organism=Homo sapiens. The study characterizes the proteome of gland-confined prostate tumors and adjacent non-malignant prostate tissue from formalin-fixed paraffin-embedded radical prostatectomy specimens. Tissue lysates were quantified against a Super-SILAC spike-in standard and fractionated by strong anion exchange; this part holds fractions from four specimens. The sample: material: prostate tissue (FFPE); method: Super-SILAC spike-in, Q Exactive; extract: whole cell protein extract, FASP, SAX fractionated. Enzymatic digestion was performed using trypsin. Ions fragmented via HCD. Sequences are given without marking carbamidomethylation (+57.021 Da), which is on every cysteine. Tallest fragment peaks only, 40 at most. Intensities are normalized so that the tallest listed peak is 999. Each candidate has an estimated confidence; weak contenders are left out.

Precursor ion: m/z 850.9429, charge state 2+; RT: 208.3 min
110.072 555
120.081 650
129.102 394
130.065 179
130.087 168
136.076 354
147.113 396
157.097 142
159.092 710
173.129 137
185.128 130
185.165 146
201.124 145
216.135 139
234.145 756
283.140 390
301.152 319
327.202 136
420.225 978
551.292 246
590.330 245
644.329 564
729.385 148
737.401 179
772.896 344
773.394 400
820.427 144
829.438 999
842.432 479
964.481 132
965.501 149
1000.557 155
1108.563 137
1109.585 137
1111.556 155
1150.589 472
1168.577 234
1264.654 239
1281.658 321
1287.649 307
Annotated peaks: 147.113 is y1, 234.145 is y2, 420.225 is y3, 590.330 is y5, 737.401 is y6, 965.501 is y8, 1150.589 is y10, 1287.649 is y11, 644.329 is y11(2+), 729.385 is y13(2+), 772.896 is y14(2+), 157.097 is b1, 301.152 is b3, 551.292 is b5, 964.481 is b9, 1111.556 is b10, 1168.577 is b11, 1281.658 is b12, 130.087 is y1-NH3, 283.140 is b3-H2O, 129.102 is a1, 216.135 is a2, 842.432 is prec-NH3(2+), 110.072 is immonium H, 120.081 is immonium F, 159.092 is immonium W, 773.394 is y14(2+) M+1
Matches:
#1 [Carbamyl]-LSGLHGQDLFGIWSK: 99%
Modified residues: carbamylation on the N-terminus | Elemental formula: C78H117N21O22 | Precursor error: +1.8 ppm | Share of listed intensity explained: 77% | Bond coverage: 12 of 14 | Protein: Prostatic acid phosphatase (ACP3, P15309) | Order taken from the database: G6-Q7, D8-L9